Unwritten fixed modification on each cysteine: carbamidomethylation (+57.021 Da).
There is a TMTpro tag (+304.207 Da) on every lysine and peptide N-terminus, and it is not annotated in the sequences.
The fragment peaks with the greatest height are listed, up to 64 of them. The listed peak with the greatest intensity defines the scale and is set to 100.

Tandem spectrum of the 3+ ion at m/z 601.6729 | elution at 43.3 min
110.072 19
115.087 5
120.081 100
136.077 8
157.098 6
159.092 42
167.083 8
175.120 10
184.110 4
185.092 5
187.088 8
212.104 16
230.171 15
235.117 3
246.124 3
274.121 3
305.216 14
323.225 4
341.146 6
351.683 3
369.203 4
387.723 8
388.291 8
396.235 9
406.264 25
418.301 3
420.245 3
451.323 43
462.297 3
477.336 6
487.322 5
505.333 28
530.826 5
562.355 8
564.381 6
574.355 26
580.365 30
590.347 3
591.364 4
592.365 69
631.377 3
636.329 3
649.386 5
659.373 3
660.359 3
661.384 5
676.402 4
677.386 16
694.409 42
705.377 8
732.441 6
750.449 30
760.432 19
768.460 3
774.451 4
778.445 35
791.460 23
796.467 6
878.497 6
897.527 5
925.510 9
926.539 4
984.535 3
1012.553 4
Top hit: TVSWFSPNEK, probability 99%
Mods: only the fixed ones | Calculated monoisotopic mass: 1801.9860 Da | Precursor error: +6.0 ppm | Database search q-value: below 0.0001 | Protein match: Leukocyte surface antigen CD47 (Cd47, Q61735) | Order not shown by the fragments: none
Peak annotations: 451.323 (y_1), 580.365 (y_2), 694.409 (y_3), 791.460 (y_4), 396.235 (y_4(2+)), 878.497 (y_5), 406.264 (b_1), 505.333 (b_2), 592.365 (b_3), 778.445 (b_4), 925.510 (b_5), 1012.553 (b_6), 562.355 (y_2-H2O), 676.402 (y_3-H2O), 677.386 (y_3-NH3), 387.723 (y_4-NH3(2+)), 487.322 (b_2-H2O), 574.355 (b_3-H2O), 760.432 (b_4-H2O), 477.336 (a_2), 750.449 (a_4), 157.098 (int(SP-CO)), 167.083 (int(SP-H2O)), 184.110 (int(PN-CO)), 185.092 (int(SP)), 212.104 (int(PN)), 246.124 (int(SW-CO)), 274.121 (int(SW)), 341.146 (int(PNE)), 120.081 (imm. F), 159.092 (imm. W), 305.216 (intact tag)

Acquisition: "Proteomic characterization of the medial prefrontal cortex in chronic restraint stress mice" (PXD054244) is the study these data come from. Organism of origin: Mus musculus. Sample conditions: material: medial prefrontal cortex. Protease used: trypsin. What were the spectra measured on? Orbitrap Fusion Lumos.